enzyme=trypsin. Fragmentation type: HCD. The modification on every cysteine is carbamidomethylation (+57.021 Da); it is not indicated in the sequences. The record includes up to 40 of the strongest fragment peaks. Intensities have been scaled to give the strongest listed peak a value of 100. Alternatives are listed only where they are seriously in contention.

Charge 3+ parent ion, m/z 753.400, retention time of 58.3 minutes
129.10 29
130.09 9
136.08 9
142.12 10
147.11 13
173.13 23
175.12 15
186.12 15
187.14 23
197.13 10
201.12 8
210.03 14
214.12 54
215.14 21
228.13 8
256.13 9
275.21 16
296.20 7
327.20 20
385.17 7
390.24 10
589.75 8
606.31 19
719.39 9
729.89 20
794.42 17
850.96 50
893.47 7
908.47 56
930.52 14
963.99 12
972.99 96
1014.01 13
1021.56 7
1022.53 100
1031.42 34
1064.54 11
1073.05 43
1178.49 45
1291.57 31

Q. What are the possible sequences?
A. LTVEDLEKERDFYFGKLR 0.99

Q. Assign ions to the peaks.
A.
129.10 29 ?
130.09 9 ?
136.08 9 immonium Y
142.12 10 ?
147.11 13 ?
173.13 23 int TV-CO
175.12 15 y1
186.12 15 int GK
187.14 23 a2
197.13 10 b2-H2O
201.12 8 int TV
210.03 14 ?
214.12 54 ?
215.14 21 b2
228.13 8 ?
256.13 9 ?
275.21 16 ?
296.20 7 b3-H2O
327.20 20 ?
385.17 7 ?
390.24 10 ?
589.75 8 ?
606.31 19 ?
719.39 9 ?
729.89 20 y11 2+
794.42 17 y12 2+
850.96 50 y13 2+
893.47 7 ?
908.47 56 y14 2+
930.52 14 y7
963.99 12 y15-H2O 2+
972.99 96 y15 2+
1014.01 13 y16-NH3 2+
1021.56 7 ?
1022.53 100 y16 2+
1031.42 34 ?
1064.54 11 y17-NH3 2+
1073.05 43 y17 2+
1178.49 45 ?
1291.57 31 ?

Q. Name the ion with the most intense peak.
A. You are looking at y16 2+ at m/z 1022.53, which corresponds to the last 16 residues (VEDLEKERDFYFGKLR), charge 2+.

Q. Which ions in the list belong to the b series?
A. b2.

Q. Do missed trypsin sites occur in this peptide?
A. Yes; the enzyme missed 3, after K8, R10 and K16.

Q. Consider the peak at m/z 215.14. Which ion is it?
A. The ion b2 gives the peak at m/z 215.14; it corresponds to the first 2 residues (LT), charge 1+.